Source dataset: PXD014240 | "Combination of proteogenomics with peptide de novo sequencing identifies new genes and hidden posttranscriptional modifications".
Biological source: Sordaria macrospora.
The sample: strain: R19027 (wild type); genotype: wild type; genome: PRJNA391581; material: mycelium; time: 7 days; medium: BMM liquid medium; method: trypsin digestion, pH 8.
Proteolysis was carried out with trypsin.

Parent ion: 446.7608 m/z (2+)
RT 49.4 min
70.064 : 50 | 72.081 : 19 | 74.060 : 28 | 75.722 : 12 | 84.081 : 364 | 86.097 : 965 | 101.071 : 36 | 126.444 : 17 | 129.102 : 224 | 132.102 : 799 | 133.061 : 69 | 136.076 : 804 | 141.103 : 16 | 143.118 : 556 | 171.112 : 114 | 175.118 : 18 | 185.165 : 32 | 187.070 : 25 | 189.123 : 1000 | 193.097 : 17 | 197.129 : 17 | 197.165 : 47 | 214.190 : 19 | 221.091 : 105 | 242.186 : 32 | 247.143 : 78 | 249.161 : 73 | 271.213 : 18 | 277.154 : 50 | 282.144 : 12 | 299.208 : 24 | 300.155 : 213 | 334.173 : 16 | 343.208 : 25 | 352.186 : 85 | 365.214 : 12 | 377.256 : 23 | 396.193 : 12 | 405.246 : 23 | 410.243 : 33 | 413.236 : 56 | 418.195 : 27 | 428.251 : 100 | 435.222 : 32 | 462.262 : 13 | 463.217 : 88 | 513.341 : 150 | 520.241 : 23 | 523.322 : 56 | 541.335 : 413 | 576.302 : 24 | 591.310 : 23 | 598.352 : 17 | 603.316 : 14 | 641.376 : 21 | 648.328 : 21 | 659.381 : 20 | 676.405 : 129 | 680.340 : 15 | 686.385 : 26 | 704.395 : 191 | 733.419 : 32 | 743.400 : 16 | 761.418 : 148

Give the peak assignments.
y1 +L	132.102
y2 +G	189.123
y3 +Y	352.186
b2 +KL	242.186
b3 +G	299.208
b4 +E	428.251
b5 +L	541.335
b6 +Y	704.395
b7 +G	761.418
y2-H2O	171.112
y3-H2O	334.173
y5-H2O	576.302
b4-H2O	410.243
b5-H2O	523.322
b6-H2O	686.385
a2	214.190
a3	271.213
a5	513.341
a6	676.405
a7	733.419
int. GE	187.070
int. YG-CO	193.097
int. YG	221.091
int. LY-CO	249.161
int. LY	277.154
int. LGE-H2O	282.144
int. LGE	300.155
int. LGEL	413.236
int. GELY	463.217
imm K-NH3	84.081
imm L/I	86.097
imm Y	136.076

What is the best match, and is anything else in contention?
KLGELYGL 99%

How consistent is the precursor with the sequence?
The computed m/z is 446.7606; the error is therefore +0.5 ppm.

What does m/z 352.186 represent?
Ion y3 is the peak at m/z 352.186: the last 3 residues (YGL), charge 1+.

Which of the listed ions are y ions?
y1, y2 and y3.